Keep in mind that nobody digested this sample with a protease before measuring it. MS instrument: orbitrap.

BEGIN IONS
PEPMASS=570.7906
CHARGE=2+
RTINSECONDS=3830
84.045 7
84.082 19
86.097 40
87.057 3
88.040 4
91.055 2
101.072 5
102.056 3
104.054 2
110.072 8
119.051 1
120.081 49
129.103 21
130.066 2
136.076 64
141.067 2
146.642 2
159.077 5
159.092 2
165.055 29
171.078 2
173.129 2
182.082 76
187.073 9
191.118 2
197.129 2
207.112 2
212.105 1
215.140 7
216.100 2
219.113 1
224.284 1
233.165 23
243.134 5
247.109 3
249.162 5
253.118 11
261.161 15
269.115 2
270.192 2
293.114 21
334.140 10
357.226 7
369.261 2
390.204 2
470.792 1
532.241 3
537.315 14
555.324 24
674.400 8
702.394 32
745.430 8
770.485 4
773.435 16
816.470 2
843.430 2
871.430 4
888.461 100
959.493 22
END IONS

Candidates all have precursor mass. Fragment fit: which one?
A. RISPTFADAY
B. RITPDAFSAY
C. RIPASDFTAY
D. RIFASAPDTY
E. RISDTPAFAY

Select A (RISPTFADAY). The matched b and y ions number 9 for A, 5 for B, 5 for C, 3 for D and 6 for E.

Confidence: 0.99
Ion assignments: 182.082 (y1), 253.118 (y2), 270.192 (b2), 357.226 (b3), 555.324 (b5), 702.394 (b6), 773.435 (b7), 888.461 (b8), 959.493 (b9), 537.315 (b5-18), 871.430 (b8-17), 674.400 (a6), 159.077 (AD-28 internal), 187.073 (AD internal), 191.118 (FA-28 internal), 219.113 (FA internal), 334.140 (FAD internal), 532.241 (PTFAD internal), 86.097 (imm. L/I), 88.040 (imm. D), 120.081 (imm. F), 136.076 (imm. Y)